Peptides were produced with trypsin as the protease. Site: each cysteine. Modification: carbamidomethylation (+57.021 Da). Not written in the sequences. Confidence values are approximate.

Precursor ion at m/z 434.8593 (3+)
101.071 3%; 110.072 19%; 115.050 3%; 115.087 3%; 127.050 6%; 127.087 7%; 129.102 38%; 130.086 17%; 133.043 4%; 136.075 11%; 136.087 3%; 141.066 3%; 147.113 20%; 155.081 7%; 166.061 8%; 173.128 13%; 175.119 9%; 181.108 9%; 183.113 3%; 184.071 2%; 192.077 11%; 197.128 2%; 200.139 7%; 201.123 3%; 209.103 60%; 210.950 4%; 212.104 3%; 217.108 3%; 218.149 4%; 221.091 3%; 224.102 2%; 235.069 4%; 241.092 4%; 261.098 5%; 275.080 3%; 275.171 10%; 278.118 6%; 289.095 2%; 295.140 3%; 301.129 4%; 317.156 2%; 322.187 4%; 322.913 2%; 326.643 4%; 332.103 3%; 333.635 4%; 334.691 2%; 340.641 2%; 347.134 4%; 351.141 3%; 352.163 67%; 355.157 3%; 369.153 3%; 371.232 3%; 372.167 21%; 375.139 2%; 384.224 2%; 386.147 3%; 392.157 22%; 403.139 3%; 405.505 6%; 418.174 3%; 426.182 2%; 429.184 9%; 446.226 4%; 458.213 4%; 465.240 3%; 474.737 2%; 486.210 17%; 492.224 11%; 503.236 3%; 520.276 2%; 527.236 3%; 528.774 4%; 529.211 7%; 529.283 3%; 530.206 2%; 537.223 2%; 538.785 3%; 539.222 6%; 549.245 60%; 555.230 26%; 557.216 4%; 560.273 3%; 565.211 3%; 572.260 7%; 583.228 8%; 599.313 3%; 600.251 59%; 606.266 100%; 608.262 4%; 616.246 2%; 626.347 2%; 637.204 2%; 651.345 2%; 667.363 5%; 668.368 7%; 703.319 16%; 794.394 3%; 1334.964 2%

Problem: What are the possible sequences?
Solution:
1. AHYGGNPGGGCGAK, 0.99

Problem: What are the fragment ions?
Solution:
110.072 imm H
115.050 GG internal
127.087 PG-CO internal
129.102 y1-H2O
130.086 y1-NH3
133.043 imm C(cam)
136.075 imm Y
147.113 y1
155.081 PG internal
181.108 a2
200.139 y2-H2O
201.123 y2-NH3
209.103 b2
212.104 NP internal
218.149 y2
221.091 YG internal
275.080 GGC internal
275.171 y3
289.095 CGA internal
301.129 HY internal
332.103 GGGC internal
340.641 b7-NH3^2
352.163 y8^2
369.153 b8-NH3^2
372.167 b3
392.157 YGGN internal
418.174 y4-NH3
429.184 b4
458.213 a5
486.210 b5
492.224 y5
539.222 y12-NH3^2
549.245 y6
572.260 a6
583.228 b6-NH3
600.251 b6
606.266 y7
703.319 y8

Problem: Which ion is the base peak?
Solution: m/z 606.266 is assigned as y7, that is, the last 7 residues (GGGCGAK), charge 1+.